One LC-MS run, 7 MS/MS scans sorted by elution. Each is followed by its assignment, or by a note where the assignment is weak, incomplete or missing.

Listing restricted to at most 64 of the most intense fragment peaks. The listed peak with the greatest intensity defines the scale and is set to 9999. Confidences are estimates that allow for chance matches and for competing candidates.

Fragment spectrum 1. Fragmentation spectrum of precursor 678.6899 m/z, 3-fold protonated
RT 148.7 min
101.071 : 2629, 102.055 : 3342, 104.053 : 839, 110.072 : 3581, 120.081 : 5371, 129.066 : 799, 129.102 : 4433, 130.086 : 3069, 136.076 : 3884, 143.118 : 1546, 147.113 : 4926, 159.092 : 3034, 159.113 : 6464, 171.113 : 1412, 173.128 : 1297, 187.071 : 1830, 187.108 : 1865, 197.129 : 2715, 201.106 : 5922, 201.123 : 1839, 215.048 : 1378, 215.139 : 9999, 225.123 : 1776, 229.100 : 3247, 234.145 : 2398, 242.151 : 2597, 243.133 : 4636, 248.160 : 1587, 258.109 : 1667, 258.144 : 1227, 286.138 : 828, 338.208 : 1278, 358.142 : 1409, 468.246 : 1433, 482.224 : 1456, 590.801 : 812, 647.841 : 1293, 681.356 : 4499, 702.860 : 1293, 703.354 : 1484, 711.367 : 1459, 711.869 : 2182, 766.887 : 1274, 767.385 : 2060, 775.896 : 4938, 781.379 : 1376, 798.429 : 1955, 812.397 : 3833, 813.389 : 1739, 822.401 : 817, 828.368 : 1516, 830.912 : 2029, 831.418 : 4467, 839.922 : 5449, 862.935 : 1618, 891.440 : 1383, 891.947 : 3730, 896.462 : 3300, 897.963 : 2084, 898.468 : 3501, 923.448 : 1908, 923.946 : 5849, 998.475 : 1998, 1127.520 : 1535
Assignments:
147.113: y1+
234.145: y2+
590.801: y9++
711.367: y11++
775.896: y12++
839.922: y13++
896.462: y14++
243.133: b2+
129.102: y1-H2O+
130.086: y1-NH3+
702.860: y11-NH3++
766.887: y12-H2O++
767.385: y12-NH3++
830.912: y13-H2O++
225.123: b2-H2O+
338.208: b3-H2O+
891.947: b14-H2O++
102.055: a1+
215.139: a2+
101.071: imm Q
136.076: imm Y
711.869: y11++ 13C
Interpretation: ELLQEQLEQLQREYSK
Posterior probability: 90%
Close rivals: none
Protein: NF-kappa-B essential modulator (IKBKG, Q9Y6K9)
Stretches of unproven order: E1-L2, Q6-L7, E8-Y14

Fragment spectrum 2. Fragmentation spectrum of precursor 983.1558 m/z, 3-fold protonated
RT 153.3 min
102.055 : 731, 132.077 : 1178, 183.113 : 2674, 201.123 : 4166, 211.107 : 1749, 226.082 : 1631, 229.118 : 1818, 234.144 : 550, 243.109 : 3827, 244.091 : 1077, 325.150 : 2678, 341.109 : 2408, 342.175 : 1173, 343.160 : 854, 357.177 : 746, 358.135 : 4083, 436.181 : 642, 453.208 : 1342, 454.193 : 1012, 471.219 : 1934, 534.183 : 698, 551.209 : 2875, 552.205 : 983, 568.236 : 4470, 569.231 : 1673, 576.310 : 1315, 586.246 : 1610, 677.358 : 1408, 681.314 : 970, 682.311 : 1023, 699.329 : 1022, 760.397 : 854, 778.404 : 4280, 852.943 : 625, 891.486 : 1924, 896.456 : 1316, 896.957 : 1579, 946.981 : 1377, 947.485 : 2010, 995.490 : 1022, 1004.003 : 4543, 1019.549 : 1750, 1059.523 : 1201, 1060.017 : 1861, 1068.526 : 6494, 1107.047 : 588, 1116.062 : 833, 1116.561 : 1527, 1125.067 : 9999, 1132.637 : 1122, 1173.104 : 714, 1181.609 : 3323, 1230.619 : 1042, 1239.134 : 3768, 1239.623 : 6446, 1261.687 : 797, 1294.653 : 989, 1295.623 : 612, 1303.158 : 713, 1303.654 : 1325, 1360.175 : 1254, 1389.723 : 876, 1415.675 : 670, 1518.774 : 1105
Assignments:
234.144: y2+
576.310: y5+
677.358: y6+
778.404: y7+
891.486: y8+
1019.549: y9+
1132.637: y10+
1261.687: y11+
1389.723: y12+
1518.774: y13+
852.943: y15++
896.456: y16++
946.981: y17++
1004.003: y18++
1068.526: y19++
1125.067: y20++
1181.609: y21++
1239.134: y22++
1303.158: y23++
1360.175: y24++
229.118: b2+
343.160: b3+
471.219: b4+
586.246: b5+
699.329: b6+
760.397: y7-H2O+
995.490: y18-NH3++
1059.523: y19-H2O++
1060.017: y19-NH3++
1116.062: y20-H2O++
1116.561: y20-NH3++
1173.104: y21-NH3++
1230.619: y22-NH3++
211.107: b2-H2O+
325.150: b3-H2O+
453.208: b4-H2O+
454.193: b4-NH3+
568.236: b5-H2O+
681.314: b6-H2O+
682.311: b6-NH3+
102.055: a1+
201.123: a2+
243.109: internal NQ
244.091: internal QD
342.175: internal VNQ
357.177: internal QDI
358.135: internal NQD
896.957: y16++ 13C
947.485: y17++ 13C
1303.654: y23++ 13C
Interpretation: EVNQDILENTSSVEQELQITTGRESK
Posterior probability: 99%
Close rivals: none
Protein: Protein ELYS (AHCTF1, Q8WYP5)
Stretches of unproven order: E1-V2, S12-V13, G22-E24, S25-K26

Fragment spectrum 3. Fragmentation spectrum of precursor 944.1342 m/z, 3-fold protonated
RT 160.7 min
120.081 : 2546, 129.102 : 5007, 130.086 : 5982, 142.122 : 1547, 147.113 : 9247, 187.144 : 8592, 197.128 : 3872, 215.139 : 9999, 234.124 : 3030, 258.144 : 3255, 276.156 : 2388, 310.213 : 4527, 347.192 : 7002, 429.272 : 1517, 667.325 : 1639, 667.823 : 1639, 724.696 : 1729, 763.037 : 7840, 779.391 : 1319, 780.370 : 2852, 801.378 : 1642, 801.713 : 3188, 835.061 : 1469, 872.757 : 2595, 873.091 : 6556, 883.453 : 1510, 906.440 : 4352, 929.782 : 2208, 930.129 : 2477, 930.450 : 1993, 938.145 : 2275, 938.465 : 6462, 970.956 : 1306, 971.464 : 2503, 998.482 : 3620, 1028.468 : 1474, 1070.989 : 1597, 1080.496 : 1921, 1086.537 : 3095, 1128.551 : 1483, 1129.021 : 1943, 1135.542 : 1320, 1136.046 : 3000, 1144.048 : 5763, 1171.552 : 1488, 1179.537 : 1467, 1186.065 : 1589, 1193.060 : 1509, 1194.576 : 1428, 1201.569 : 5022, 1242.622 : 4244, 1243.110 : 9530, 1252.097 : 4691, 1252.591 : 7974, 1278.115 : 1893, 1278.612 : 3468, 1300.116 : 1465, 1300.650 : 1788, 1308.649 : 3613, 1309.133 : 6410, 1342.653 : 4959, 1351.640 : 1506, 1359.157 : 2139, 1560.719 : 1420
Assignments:
147.113: y1+
276.156: y2+
347.192: y3+
667.325: y11++
780.370: y13++
1086.537: y18++
1144.048: y19++
1201.569: y20++
1252.097: y21++
835.061: y21+++
1308.649: y22++
872.757: y22+++
1359.157: y23++
906.440: y23+++
215.139: b2+
429.272: b4+
1242.622: b21++
1278.115: b22++
1342.653: b23++
129.102: y1-H2O+
130.086: y1-NH3+
258.144: y2-H2O+
1135.542: y19-NH3++
1193.060: y20-NH3++
1300.116: y22-NH3++
197.128: b2-H2O+
310.213: b3-H2O+
187.144: a2+
938.145: precursor-H2O+++
938.465: precursor-NH3+++
667.823: y11++ 13C
873.091: y22+++ 13C
1136.046: y19-NH3++ 13C
1252.591: y21++ 13C
1278.612: b22++ 13C
Interpretation: ITITN(+0.98)DQNRLTPEEIERMVNDAEK
Posterior probability: 90%
Close rivals: none
Protein: Endoplasmic reticulum chaperone BiP (HSPA5, P11021)
Stretches of unproven order: Q7-T11, P12-E13, E14-D21

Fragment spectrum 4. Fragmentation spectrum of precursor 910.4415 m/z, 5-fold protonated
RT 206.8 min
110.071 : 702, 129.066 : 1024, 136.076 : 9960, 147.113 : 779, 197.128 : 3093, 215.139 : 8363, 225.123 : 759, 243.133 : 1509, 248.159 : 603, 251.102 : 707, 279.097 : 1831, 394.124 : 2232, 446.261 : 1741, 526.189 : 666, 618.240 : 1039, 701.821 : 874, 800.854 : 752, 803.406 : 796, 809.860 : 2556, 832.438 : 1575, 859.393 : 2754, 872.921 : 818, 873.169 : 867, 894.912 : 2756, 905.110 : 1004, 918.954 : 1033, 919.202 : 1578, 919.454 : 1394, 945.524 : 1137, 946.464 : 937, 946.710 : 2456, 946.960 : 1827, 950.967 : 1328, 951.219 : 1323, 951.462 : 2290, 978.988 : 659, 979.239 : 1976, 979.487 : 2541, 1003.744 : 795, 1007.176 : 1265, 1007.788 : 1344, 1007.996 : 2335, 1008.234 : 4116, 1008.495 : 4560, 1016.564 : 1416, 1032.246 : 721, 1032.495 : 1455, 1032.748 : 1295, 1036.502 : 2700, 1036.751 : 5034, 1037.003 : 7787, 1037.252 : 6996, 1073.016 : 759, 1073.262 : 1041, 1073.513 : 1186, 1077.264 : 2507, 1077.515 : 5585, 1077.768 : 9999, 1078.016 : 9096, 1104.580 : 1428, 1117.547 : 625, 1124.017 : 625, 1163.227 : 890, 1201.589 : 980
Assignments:
147.113: y1+
248.159: y2+
446.261: y4+
1007.176: y25+++
1117.547: y28+++
243.133: b2+
1163.227: b29+++
950.967: y16-NH3++
225.123: b2-H2O+
618.240: b5-H2O+
215.139: a2+
394.124: internal YDD
110.071: imm H
136.076: imm Y
951.462: y16-NH3++ 13C
Interpretation: EIYDDLQALHTDDPLTWDYVARRELEIESQTEEQPTTK
Posterior probability: 60%
Close rivals: none

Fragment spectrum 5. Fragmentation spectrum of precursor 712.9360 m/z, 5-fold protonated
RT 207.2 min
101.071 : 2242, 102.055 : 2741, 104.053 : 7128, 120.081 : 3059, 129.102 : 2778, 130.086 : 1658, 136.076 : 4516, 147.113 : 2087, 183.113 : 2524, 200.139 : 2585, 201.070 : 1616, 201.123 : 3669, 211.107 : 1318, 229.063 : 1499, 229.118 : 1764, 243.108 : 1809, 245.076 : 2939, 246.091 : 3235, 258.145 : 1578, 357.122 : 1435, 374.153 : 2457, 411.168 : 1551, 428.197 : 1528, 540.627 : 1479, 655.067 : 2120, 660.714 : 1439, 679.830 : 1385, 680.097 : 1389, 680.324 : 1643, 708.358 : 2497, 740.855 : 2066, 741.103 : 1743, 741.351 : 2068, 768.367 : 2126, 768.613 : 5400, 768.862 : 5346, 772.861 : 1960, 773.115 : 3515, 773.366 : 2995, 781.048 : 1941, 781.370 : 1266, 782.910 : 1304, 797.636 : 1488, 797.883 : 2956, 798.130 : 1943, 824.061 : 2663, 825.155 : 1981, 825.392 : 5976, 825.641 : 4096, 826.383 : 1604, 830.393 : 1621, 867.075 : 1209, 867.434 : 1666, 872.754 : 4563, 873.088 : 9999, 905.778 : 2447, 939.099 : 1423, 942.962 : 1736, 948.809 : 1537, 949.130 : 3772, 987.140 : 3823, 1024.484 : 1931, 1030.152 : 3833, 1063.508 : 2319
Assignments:
147.113: y1+
872.754: y20+++
905.778: y21+++
948.809: y22+++
987.140: y23+++
1030.152: y24+++
246.091: b2+
374.153: b3+
129.102: y1-H2O+
130.086: y1-NH3+
258.145: y2-H2O+
229.063: b2-NH3+
357.122: b3-NH3+
101.071: imm Q
102.055: imm E
104.053: imm M
120.081: imm F
873.088: y20+++ 13C
Interpretation: MNQVEDEVFEEFC(+57.02)REIGVRNIREFEEEK
Posterior probability: 90%
Close rivals: none
Protein: Structural maintenance of chromosomes protein 1A (SMC1A, Q14683)
Stretches of unproven order: M1-N2, F9-E27

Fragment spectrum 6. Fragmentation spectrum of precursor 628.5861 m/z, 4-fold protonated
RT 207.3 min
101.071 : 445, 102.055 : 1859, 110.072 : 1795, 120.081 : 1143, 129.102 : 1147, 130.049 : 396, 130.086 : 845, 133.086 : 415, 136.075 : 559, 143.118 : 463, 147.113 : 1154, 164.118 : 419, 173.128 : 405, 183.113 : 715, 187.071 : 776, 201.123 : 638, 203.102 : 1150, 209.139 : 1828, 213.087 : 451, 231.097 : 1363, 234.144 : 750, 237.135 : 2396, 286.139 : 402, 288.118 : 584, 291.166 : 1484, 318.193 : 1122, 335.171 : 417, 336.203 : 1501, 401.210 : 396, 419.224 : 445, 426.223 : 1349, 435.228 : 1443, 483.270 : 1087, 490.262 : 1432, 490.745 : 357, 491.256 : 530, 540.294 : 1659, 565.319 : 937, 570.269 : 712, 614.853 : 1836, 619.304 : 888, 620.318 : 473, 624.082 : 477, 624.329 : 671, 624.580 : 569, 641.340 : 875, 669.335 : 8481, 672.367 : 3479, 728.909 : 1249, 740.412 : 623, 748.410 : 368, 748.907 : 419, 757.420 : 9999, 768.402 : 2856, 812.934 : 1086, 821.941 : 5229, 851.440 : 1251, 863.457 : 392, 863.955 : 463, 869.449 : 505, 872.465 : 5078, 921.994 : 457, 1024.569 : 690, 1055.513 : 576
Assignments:
147.113: y1+
234.144: y2+
291.166: y3+
419.224: y4+
490.262: y5+
619.304: y6+
565.319: y10++
614.853: y11++
672.367: y12++
728.909: y13++
757.420: y14++
821.941: y15++
872.465: y16++
921.994: y17++
237.135: b2+
336.203: b3+
483.270: b4+
540.294: b5+
669.335: b6+
335.171: b6++
768.402: b7+
869.449: b8+
435.228: b8++
1055.513: b10+
129.102: y1-H2O+
130.086: y1-NH3+
401.210: y4-H2O+
748.410: y14-H2O++
748.907: y14-NH3++
812.934: y15-H2O++
863.457: y16-H2O++
863.955: y16-NH3++
318.193: b3-H2O+
851.440: b8-H2O+
426.223: b8-H2O++
490.745: b9-H2O++
209.139: a2+
641.340: a6+
740.412: a7+
624.082: precursor-H2O++++
624.329: precursor-NH3++++
173.128: internal VT-CO
183.113: internal VT-H2O
187.071: internal GE
201.123: internal VT
203.102: internal TE-CO
213.087: internal TE-H2O
231.097: internal TE
286.139: internal GEV
288.118: internal TEG
101.071: imm Q
102.055: imm E
110.072: imm H
120.081: imm F
624.580: precursor-NH3++++ 13C
Interpretation: HVVFGEVTEGLDVLRQIEAQGSK
Posterior probability: 99%
Close rivals: none
Protein: Peptidyl-prolyl cis-trans isomerase E (PPIE, Q9UNP9)
Stretches of unproven order: H1-V2, L14-I17

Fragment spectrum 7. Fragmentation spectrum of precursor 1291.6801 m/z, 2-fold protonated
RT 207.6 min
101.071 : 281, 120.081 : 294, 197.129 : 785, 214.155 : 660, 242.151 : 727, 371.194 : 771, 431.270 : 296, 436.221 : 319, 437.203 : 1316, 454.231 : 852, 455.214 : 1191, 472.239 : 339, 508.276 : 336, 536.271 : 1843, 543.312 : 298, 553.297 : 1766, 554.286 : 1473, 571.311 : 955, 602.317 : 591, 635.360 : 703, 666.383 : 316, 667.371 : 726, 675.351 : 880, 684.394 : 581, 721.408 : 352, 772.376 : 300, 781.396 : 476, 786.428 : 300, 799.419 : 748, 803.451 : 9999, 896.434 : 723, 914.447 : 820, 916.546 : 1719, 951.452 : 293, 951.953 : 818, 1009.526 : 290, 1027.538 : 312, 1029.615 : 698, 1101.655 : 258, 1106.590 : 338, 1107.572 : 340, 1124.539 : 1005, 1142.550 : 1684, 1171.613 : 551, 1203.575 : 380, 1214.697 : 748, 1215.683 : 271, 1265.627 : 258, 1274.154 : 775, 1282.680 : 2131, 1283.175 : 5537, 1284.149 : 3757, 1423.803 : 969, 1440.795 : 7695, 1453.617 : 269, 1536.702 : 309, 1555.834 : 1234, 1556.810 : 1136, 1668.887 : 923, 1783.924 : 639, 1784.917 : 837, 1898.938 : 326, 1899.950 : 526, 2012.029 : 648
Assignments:
431.270: y3+
635.360: y5+
803.451: y7+
916.546: y8+
1029.615: y9+
1214.697: y11+
1440.795: y13+
1555.834: y14+
1668.887: y15+
1783.924: y16+
1898.938: y17+
2012.029: y18+
1106.590: y20++
242.151: b2+
371.194: b3+
472.239: b4+
571.311: b5+
684.394: b6+
799.419: b7+
914.447: b8+
1027.538: b9+
1142.550: b10+
786.428: y7-NH3+
454.231: b4-H2O+
455.214: b4-NH3+
553.297: b5-H2O+
554.286: b5-NH3+
666.383: b6-H2O+
667.371: b6-NH3+
781.396: b7-H2O+
896.434: b8-H2O+
1009.526: b9-H2O+
1124.539: b10-H2O+
1536.702: b14-NH3+
101.071: a1+
214.155: a2+
543.312: a5+
1282.680: precursor-H2O++
1283.175: precursor-NH3++
120.081: imm F
1784.917: y16+ 13C
1899.950: y17+ 13C
Interpretation: QLETVLDDLDPENALLPAGFRQK
Posterior probability: 99%
Close rivals: none
Protein: Tropomodulin-3 (TMOD3, Q9NYL9)
Stretches of unproven order: Q1-L2, P11-E12, N13-A14, P17-A18, G19-F20, R21-K23

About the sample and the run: Taxonomy: Homo sapiens. Experimental condition: method: Q Exactive, LC-MS/MS. The protein sample was treated with trypsin for digestion. Fragmentation used: HCD.